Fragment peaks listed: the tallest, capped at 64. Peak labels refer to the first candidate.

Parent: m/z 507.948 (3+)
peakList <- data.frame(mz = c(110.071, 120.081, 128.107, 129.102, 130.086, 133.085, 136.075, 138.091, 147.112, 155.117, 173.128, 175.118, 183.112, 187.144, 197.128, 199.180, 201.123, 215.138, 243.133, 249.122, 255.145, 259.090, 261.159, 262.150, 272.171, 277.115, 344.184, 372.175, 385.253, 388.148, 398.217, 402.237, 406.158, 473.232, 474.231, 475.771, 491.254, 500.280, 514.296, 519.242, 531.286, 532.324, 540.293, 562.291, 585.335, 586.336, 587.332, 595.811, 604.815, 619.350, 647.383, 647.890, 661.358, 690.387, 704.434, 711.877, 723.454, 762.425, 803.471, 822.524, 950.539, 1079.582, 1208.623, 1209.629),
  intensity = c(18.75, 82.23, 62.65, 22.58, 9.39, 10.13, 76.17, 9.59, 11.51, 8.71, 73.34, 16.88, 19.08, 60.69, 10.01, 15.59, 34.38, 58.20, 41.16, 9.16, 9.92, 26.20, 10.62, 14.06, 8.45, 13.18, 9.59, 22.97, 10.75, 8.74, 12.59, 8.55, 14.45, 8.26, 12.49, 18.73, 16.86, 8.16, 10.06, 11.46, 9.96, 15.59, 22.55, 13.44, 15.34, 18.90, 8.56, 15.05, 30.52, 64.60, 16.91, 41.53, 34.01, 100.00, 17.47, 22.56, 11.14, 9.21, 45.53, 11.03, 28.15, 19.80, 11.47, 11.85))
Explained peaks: y1 +K (147.112); y4 +TQR (532.324); y5 +S (619.350); y6 +A (690.387); y7 +L (803.471); y7^2 (402.237); y8 +F (950.539); y8^2 (475.771); y9 +E (1079.582); y9^2 (540.293); y10 +E (1208.623); y10^2 (604.815); y11^2 +L (661.358); y12^2 +T (711.877); b2 +VT (201.123); y1-18 (129.102); y1-17 (130.086); y9-18^2 (531.286); y10-18^2 (595.811); b2-18 (183.112); a2 (173.128); internal TL-28 (187.144); internal TL-18 (197.128); internal TL (215.138); internal LE (243.133); internal EF-28 (249.122); internal EE (259.090); internal FL (261.159); internal EF (277.115); internal LEE (372.175); internal EEF-18 (388.148); internal EEF (406.158); internal LEEF (519.242); immonium F (120.081); y10 isotope (1209.629)
Interpretation: VTLEEFLASTQRK
ID confidence: 99%
Modifications: none
Formula: C67H112N18O22
Share of listed intensity explained: 66%
Bond coverage: 10 of 12
Species: Homo sapiens
Order taken from the database: T10-R12

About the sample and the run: Sample source (organism): Homo sapiens. Urine ultrafiltration separating proteins (retentate, digested) from endogenous peptides (filtrate); each fractionated into pooled fractions (3-5, 6, 7-9); LC-MS/MS on Q Exactive, duplicate injections. Conditions of this sample: material: urine; clinical group: healthy; extract: protein fraction (ultrafiltration retentate, digested); fraction: fraction 6; method: LC-MS/MS, Q Exactive. MS2 fragmentation method: HCD.